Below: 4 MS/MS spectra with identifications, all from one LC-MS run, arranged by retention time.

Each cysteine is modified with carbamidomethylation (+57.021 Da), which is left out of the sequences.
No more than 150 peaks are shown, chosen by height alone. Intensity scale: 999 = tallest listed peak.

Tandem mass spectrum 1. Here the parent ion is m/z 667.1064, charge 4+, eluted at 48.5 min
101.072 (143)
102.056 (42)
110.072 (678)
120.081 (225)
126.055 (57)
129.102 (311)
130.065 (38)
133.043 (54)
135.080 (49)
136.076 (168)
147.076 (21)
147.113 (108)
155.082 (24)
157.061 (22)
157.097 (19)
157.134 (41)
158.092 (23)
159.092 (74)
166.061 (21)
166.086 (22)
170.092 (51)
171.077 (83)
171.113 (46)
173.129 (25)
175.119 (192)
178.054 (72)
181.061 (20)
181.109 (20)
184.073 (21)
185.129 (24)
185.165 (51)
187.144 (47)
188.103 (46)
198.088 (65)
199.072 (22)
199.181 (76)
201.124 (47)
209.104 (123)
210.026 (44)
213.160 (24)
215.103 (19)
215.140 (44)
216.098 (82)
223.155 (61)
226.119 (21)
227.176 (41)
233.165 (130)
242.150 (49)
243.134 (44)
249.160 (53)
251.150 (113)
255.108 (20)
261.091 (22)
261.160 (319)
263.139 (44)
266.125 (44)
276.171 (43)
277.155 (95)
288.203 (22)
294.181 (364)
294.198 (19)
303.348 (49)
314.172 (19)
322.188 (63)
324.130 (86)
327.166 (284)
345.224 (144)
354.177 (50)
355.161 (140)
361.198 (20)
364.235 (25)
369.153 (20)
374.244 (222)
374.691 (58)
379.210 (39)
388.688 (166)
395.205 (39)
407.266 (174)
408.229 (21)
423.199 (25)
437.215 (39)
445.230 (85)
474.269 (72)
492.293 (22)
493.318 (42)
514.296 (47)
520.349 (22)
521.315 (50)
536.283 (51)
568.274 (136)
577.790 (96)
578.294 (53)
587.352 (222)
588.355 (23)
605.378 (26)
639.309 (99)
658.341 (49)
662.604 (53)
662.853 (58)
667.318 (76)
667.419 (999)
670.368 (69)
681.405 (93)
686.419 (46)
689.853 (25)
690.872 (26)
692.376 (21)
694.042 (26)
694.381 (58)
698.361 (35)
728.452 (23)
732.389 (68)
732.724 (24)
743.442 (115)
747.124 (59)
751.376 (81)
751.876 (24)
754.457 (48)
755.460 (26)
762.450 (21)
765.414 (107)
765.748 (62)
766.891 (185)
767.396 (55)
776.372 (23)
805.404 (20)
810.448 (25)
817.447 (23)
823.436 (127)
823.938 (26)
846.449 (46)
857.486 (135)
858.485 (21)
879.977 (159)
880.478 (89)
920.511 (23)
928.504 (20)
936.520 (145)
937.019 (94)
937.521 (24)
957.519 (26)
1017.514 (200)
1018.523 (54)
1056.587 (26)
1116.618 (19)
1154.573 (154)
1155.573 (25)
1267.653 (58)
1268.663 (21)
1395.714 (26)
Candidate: QSGVVDAHLILHQLHCNGVLEGIR [0.99]
Elemental formula: C115H189N37O34S
Calculated monoisotopic mass: 2664.3918 Da
Explained intensity: 59%
Backbone bonds with an ion: 22 of 23
Observed mass: 2664.396 Da
Ions assigned: 101.072 (a1+), 102.056 (E immonium), 110.072 (H immonium), 129.102 (internal GV-CO), 133.043 (C(cam) immonium), 157.097 (internal GV), 158.092 (y1-NH3+), 171.113 (internal GI), 175.119 (y1+), 181.109 (internal AH-CO), 185.165 (internal VL-CO), 188.103 (a2+), 198.088 (b2-H2O+), 199.072 (b2-NH3+), 199.181 (internal LI-CO), 209.104 (internal AH), 213.160 (internal VL), 215.103 (internal VD), 215.140 (internal LE-CO), 216.098 (b2+), 223.155 (internal HL-CO), 227.176 (internal LI), 242.150 (internal QL), 243.134 (internal LE), 251.150 (internal HL), 255.108 (b3-H2O+), 266.125 (internal HQ), 288.203 (y2+), 294.181 (y5++), 314.172 (internal VVD), 322.188 (internal AHL), 324.130 (internal DAH), 345.224 (y3+), 354.177 (b4-H2O+), 355.161 (b4-NH3+), 364.235 (internal HLI), 379.210 (internal LHQ), 388.688 (b8-H2O++), 423.199 (internal VDAH), 437.215 (internal DAHL), 445.230 (b9-H2O++), 474.269 (y4+), 492.293 (internal ILHQ), 568.274 (b6-H2O+), 577.790 (y10++), 578.294 (y10++ isotope), 587.352 (y5+), 588.355 (y5+ isotope), 639.309 (b7-H2O+), 662.604 (prec-H2O++++), 662.853 (prec-NH3++++), 670.368 (y17+++), 686.419 (y6+), 689.853 (y12-NH3++), 690.872 (b13-H2O++), 694.042 (y18+++), 694.381 (y18+++ isotope), 698.361 (y12++), 732.389 (y19+++), 732.724 (y19+++ isotope), 743.442 (y7+), 765.414 (y20+++), 765.748 (y20+++ isotope), 766.891 (y13++), 767.396 (y13++ isotope), 776.372 (b8-H2O+), 817.447 (y22+++), 823.436 (y14++), 823.938 (y14++ isotope), 846.449 (y23+++), 857.486 (y8+), 858.485 (y8+ isotope), 879.977 (y15++), 880.478 (y15++ isotope), 936.520 (y16++), 937.019 (y16++ isotope), 937.521 (y16++ 2nd isotope), 1017.514 (y9+), 1018.523 (y9+ isotope), 1154.573 (y10+), 1155.573 (y10+ isotope), 1267.653 (y11+), 1268.663 (y11+ isotope), 1395.714 (y12+)

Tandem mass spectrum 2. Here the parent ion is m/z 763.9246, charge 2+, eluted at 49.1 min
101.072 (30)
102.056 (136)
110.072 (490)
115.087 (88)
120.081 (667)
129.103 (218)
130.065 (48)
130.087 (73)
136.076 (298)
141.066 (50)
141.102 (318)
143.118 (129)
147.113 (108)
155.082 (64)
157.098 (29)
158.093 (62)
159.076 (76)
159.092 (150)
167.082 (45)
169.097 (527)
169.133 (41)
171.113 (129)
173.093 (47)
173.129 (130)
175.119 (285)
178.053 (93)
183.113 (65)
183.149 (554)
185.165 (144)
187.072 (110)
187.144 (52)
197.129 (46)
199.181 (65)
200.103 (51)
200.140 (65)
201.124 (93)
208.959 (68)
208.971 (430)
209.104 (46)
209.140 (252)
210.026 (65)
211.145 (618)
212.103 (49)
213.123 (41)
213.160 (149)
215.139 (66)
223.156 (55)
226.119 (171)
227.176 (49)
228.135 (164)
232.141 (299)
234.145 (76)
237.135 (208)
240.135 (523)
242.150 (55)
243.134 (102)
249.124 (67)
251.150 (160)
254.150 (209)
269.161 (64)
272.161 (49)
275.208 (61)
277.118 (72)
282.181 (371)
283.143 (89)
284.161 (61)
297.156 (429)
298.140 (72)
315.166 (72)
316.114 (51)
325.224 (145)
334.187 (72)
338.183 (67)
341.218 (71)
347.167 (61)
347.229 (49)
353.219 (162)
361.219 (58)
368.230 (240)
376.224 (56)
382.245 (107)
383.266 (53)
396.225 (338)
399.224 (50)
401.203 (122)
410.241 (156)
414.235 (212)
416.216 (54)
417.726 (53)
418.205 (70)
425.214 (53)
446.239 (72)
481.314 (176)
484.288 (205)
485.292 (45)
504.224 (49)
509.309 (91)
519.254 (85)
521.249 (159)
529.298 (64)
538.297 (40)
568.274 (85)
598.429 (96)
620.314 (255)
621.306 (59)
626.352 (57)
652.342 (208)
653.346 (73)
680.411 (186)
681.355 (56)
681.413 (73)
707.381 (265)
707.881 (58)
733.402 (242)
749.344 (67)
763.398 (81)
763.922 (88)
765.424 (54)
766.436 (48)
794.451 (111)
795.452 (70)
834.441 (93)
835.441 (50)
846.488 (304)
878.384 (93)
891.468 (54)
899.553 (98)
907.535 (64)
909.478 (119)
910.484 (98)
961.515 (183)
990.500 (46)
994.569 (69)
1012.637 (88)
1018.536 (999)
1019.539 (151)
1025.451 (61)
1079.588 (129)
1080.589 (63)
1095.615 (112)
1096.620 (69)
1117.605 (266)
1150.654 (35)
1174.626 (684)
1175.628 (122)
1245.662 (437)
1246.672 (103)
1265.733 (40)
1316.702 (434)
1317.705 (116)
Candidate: LPAAGVGDLIVCSVR [0.99]
Elemental formula: C66H115N19O20S
Calculated monoisotopic mass: 1525.8286 Da
Explained intensity: 44%
Backbone bonds with an ion: 13 of 14
Observed mass: 1525.835 Da
Ions assigned: 158.093 (y1-NH3+), 175.119 (y1+), 183.149 (a2+), 200.103 (internal AAG), 211.145 (b2+), 228.135 (internal AGV), 240.135 (internal PAA), 282.181 (b3+), 297.156 (internal PAAG), 325.224 (a4+), 353.219 (b4+), 361.219 (y3+), 382.245 (a5+), 396.225 (internal PAAGV), 399.224 (internal GDLI), 410.241 (b5+), 481.314 (a6+), 504.224 (y4-NH3+), 509.309 (b6+), 521.249 (y4+), 620.314 (y5+), 681.355 (b8+), 707.381 (y14++), 707.881 (y14++ isotope), 733.402 (y6+), 763.922 (prec++), 846.488 (y7+), 907.535 (b10+), 961.515 (y8+), 1018.536 (y9+), 1019.539 (y9+ isotope), 1117.605 (y10+), 1174.626 (y11+), 1175.628 (y11+ isotope), 1245.662 (y12+), 1246.672 (y12+ isotope), 1316.702 (y13+), 1317.705 (y13+ isotope)

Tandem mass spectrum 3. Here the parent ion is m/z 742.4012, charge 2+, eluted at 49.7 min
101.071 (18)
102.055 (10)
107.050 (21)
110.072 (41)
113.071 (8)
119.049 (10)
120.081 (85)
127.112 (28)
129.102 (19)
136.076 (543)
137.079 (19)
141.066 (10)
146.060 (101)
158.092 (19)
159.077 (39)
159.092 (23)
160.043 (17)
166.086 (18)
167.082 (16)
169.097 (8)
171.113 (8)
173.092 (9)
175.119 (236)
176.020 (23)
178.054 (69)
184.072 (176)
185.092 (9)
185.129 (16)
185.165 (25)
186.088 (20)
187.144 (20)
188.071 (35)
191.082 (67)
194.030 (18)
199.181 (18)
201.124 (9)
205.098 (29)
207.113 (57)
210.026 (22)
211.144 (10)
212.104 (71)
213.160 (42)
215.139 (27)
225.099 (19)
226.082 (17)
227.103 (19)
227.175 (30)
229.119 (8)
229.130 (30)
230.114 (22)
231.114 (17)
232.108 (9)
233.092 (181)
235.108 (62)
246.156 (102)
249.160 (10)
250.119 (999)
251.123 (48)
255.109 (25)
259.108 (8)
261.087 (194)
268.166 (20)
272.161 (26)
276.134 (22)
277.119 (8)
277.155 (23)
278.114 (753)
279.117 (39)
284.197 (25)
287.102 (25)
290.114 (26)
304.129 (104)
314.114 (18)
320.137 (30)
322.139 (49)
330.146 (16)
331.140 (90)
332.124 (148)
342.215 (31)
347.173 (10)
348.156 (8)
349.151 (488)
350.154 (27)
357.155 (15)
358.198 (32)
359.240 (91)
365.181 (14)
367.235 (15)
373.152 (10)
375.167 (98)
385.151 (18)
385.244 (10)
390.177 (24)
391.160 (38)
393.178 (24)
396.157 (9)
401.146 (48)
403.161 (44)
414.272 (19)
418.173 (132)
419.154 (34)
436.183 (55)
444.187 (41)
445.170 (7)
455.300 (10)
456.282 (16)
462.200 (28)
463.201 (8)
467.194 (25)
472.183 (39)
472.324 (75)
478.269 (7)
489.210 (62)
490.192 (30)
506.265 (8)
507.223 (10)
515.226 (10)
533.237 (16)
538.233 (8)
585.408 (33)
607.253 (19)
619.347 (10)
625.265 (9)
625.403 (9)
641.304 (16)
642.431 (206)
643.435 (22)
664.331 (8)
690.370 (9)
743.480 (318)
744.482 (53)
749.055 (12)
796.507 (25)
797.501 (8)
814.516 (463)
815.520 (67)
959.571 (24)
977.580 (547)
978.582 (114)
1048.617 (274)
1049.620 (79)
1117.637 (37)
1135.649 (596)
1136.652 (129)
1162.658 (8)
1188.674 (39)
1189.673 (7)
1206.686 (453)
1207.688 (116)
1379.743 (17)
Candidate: NYASAYATGLLLAR [0.99]
Elemental formula: C67H106N18O20
Calculated monoisotopic mass: 1482.7831 Da
Explained intensity: 75%
Backbone bonds with an ion: 11 of 13
Observed mass: 1482.788 Da
Ions assigned: 136.076 (Y immonium), 137.079 (Y immonium isotope), 141.066 (internal AS-H2O), 158.092 (y1-NH3+), 159.077 (internal AS), 171.113 (internal GL), 173.092 (internal AT), 175.119 (y1+), 185.129 (internal LA), 199.181 (internal LL-CO), 207.113 (internal YA-CO), 212.104 (internal ASA-H2O), 227.175 (internal LL), 229.130 (y2-NH3+), 230.114 (internal ASA), 235.108 (internal YA), 246.156 (y2+), 250.119 (a2+), 251.123 (a2+ isotope), 261.087 (b2-NH3+), 272.161 (internal TGL), 278.114 (b2+), 279.117 (b2+ isotope), 284.197 (internal GLL), 304.129 (internal YAS-H2O), 322.139 (internal YAS), 331.140 (b3-H2O+), 332.124 (b3-NH3+), 342.215 (y3-NH3+), 349.151 (b3+), 350.154 (b3+ isotope), 359.240 (y3+), 385.244 (internal TGLL), 393.178 (internal YASA), 418.173 (b4-H2O+), 419.154 (b4-NH3+), 436.183 (b4+), 455.300 (y4-NH3+), 472.324 (y4+), 489.210 (b5-H2O+), 490.192 (b5-NH3+), 507.223 (b5+), 585.408 (y5+), 625.403 (y6-NH3+), 642.431 (y6+), 643.435 (y6+ isotope), 796.507 (y8-H2O+), 814.516 (y8+), 815.520 (y8+ isotope), 959.571 (y9-H2O+), 977.580 (y9+), 978.582 (y9+ isotope), 1048.617 (y10+), 1049.620 (y10+ isotope), 1117.637 (y11-H2O+), 1135.649 (y11+), 1136.652 (y11+ isotope), 1188.674 (y12-H2O+), 1189.673 (y12-H2O+ isotope), 1206.686 (y12+), 1207.688 (y12+ isotope)

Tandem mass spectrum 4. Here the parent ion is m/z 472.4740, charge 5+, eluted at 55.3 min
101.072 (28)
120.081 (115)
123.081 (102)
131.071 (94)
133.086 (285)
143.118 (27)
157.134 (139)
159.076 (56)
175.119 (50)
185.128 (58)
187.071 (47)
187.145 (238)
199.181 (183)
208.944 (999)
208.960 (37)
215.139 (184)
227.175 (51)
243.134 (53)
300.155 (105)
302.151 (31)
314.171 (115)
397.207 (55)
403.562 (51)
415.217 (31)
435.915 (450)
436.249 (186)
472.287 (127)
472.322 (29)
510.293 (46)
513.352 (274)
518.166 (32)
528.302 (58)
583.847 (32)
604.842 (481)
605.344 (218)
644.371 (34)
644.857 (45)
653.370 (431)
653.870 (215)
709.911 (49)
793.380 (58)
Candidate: TLIEALDAIIPPERPTDKPLR [0.90]
Elemental formula: C106H180N28O32
Calculated monoisotopic mass: 2357.3318 Da
Explained intensity: 64%
Backbone bonds with an ion: 7 of 20
Observed mass: 2357.334 Da
Ions assigned: 157.134 (internal AL-CO), 159.076 (internal DA-CO), 175.119 (y1+), 185.128 (internal AL), 187.071 (internal DA), 187.145 (a2+), 199.181 (internal LI-CO), 215.139 (b2+), 227.175 (internal LI), 243.134 (internal IE), 300.155 (internal ALD), 314.171 (internal IEA), 403.562 (y10+++), 435.915 (y11+++), 436.249 (y11+++ isotope), 510.293 (b5-H2O+), 513.352 (y4+), 528.302 (b5+), 604.842 (y10++), 605.344 (y10++ isotope), 644.857 (y11-NH3++), 653.370 (y11++), 653.870 (y11++ isotope), 709.911 (y12++)

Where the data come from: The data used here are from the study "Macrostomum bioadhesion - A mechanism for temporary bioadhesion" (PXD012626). Sample species: Macrostomum lignano. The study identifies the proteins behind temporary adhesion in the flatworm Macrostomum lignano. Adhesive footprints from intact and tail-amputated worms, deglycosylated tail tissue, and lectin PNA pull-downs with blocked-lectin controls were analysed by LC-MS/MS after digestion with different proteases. Conditions of this sample: strain: DV1; material: tail tissue; extract: deglycosylated. Cleavage enzyme: trypsin. These are HCD spectra acquired on Q Exactive.